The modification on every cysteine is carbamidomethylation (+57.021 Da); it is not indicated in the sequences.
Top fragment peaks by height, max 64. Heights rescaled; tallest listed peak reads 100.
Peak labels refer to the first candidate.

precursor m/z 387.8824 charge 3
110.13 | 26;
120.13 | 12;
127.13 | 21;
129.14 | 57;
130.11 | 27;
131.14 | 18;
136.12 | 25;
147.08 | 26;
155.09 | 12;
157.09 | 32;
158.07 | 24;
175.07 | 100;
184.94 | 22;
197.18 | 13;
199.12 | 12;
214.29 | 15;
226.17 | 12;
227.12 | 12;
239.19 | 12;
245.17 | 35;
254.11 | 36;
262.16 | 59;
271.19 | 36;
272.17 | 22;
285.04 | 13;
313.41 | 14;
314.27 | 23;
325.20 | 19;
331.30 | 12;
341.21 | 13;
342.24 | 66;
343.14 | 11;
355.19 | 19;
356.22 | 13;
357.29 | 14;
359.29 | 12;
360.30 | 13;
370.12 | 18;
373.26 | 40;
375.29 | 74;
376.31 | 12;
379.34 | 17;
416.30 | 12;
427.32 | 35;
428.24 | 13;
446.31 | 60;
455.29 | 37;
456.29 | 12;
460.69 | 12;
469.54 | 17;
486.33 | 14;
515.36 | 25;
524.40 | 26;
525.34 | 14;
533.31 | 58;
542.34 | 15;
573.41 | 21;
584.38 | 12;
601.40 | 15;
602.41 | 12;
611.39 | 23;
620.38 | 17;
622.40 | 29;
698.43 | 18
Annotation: 175.07 [y1], 262.16 [y2], 375.29 [y3], 446.31 [y4], 533.31 [y5], 620.38 [y6], 271.19 [b2], 136.12 [b2^2+], 342.24 [b3], 455.29 [b4], 542.34 [b5], 157.09 [y1-H2O], 245.17 [y2-NH3], 357.29 [y3-H2O], 254.11 [b2-NH3], 325.20 [b3-NH3], 611.39 [b6-H2O], 376.31 [y3 isotope], 456.29 [b4 isotope]
Peptide candidates:
  NRAISSSAISR	near certain
Mass error: -0.7 ppm
Intensity explained: 47%
Cleavages seen: 9 of 10
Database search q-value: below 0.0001
Taxon: Mus musculus

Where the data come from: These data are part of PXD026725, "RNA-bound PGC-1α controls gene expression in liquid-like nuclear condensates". The sample comes from Mus musculus. The study asks how the C-terminal domain of the transcriptional coactivator PGC-1α binds RNA and assembles protein complexes in muscle cells. Recombinant His-tagged PGC-1α CTD was used to pull down interacting proteins from C2C12 myotube nuclear extracts, with or without RNase treatment, against no-bait controls; TMT proteomics was also performed. The proteins had been digested by trypsin. MS2 resolution: low (0.5 m/z tolerance).